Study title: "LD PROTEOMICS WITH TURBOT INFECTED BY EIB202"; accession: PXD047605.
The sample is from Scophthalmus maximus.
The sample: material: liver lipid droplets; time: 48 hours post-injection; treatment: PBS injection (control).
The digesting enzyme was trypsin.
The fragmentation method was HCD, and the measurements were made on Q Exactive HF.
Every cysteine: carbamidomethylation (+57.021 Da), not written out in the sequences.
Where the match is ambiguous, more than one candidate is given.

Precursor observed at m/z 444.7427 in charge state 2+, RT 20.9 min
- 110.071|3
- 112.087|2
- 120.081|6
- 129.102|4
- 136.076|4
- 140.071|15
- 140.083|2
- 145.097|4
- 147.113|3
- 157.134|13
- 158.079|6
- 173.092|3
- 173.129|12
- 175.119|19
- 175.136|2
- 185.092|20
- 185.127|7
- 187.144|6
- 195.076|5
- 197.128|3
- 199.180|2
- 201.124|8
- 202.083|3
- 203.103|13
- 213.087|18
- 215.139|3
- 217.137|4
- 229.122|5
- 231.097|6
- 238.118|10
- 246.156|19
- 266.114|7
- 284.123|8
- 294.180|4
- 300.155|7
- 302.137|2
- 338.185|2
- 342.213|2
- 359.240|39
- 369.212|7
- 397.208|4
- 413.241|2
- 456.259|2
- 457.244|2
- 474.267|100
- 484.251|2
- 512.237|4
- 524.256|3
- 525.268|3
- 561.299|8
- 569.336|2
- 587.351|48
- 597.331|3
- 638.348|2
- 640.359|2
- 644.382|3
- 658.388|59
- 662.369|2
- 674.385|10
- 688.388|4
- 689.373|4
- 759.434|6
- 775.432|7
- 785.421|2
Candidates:
1. ETALDLAR | 99%
Elemental formula: C37H65N11O14 | Calculated mass: 887.4712 Da | Bond coverage: 7 of 7 | Precursor neutral mass: 887.471 Da | Order taken from the database: none
Ion assignments:
- y1, 175.119
- y2, 246.156
- y3, 359.240
- y4, 474.267
- y5, 587.351
- y5^2, 294.180
- y6, 658.388
- y7, 759.434
- b2, 231.097
- b3, 302.137
- y3-NH3, 342.213
- y4-H2O, 456.259
- y4-NH3, 457.244
- y4-NH3^2, 229.122
- y5-H2O, 569.336
- b2-H2O, 213.087
- b3-H2O, 284.123
- b4-H2O, 397.208
- b5-H2O, 512.237
- a2, 203.103
- int. TA-CO, 145.097
- int. AL-CO, 157.134
- int. TA, 173.092
- int. AL, 185.127
- int. ALD, 300.155
- int. ALDL, 413.241
- imm R-NH3, 112.087